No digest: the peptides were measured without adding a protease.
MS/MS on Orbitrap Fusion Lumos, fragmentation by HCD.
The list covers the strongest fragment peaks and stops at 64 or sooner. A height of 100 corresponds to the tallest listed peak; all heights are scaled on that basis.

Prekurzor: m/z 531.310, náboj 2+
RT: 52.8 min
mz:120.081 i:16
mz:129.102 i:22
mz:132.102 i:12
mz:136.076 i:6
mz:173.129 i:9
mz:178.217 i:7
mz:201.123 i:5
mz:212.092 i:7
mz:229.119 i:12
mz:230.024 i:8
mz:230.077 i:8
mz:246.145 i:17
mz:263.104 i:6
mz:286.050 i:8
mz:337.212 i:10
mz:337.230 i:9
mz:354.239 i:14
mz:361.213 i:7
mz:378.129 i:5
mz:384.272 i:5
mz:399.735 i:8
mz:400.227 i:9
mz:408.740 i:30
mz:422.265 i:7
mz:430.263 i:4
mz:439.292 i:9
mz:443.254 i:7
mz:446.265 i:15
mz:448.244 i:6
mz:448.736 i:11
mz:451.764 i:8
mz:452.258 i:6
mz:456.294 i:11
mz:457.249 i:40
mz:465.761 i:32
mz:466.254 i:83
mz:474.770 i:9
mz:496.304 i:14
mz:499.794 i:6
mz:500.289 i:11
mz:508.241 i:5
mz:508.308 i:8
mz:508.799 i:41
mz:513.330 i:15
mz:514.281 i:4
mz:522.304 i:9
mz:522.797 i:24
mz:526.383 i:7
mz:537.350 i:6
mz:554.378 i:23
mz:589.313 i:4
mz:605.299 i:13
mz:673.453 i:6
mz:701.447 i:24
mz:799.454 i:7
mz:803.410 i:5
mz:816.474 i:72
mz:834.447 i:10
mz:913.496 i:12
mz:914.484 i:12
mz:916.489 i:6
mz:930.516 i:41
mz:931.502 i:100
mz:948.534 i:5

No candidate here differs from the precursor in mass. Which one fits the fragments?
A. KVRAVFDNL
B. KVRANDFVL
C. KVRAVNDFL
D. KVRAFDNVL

Answer: A, KVRAVFDNL.

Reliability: 99%
Fragment ions: 132.102 y1 | 246.145 y2 | 508.241 y4 | 834.447 y7 | 384.272 b3 | 554.378 b5 | 701.447 b6 | 816.474 b7 | 408.740 b7 2+ | 930.516 b8 | 465.761 b8 2+ | 229.119 y2-NH3 | 916.489 y8-NH3 | 537.350 b5-NH3 | 799.454 b7-NH3 | 399.735 b7-H2O 2+ | 400.227 b7-NH3 2+ | 913.496 b8-NH3 | 457.249 b8-NH3 2+ | 526.383 a5 | 673.453 a6 | 522.304 parent-H2O 2+ | 522.797 parent-NH3 2+ | 230.077 DN internal | 263.104 FD internal | 120.081 immonium F